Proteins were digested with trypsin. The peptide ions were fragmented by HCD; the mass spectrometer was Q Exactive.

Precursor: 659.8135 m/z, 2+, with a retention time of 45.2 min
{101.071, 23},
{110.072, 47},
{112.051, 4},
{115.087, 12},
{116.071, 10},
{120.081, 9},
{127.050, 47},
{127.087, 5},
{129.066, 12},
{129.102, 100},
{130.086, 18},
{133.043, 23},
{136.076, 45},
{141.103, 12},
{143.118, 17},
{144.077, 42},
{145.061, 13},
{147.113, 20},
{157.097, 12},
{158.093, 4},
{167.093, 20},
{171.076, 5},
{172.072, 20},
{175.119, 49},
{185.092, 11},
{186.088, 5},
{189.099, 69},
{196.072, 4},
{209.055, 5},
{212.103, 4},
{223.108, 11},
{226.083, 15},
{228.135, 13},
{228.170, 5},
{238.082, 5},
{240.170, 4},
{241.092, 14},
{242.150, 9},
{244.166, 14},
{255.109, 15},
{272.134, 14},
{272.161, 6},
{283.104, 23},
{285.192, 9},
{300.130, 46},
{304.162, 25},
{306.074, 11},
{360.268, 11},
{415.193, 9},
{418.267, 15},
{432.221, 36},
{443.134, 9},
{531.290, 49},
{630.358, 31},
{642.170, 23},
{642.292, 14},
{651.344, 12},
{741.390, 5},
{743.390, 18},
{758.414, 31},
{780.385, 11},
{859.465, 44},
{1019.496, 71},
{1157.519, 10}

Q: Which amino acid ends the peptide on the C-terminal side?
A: R, arginine.

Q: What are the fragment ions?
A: y1 +R 175.119, y2 +E 304.162, y3 +Q 432.221, y4 +V 531.290, y5 +V 630.358, y6 +Q 758.414, y7 +T 859.465, y8 +C[Carbamidomethyl] 1019.496, b1 +[Carbamidomethyl]-N 172.072, b2 +Q 300.130, y1-NH3 158.093, y3-NH3 415.193, y6-NH3 741.390, b2-NH3 283.104, b3-NH3 443.134, a1 144.077, a2 272.134, immonium Q 101.071, immonium C(cam) 133.043

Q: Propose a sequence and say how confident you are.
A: [Carbamidomethyl]-NQC[Carbamidomethyl]TQVVQER
Confidence: 0.85

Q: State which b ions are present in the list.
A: b1 and b2.

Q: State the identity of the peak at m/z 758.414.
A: The signal at m/z 758.414 is annotated y6: the last 6 residues (QVVQER), charge 1+.

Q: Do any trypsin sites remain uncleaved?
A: No.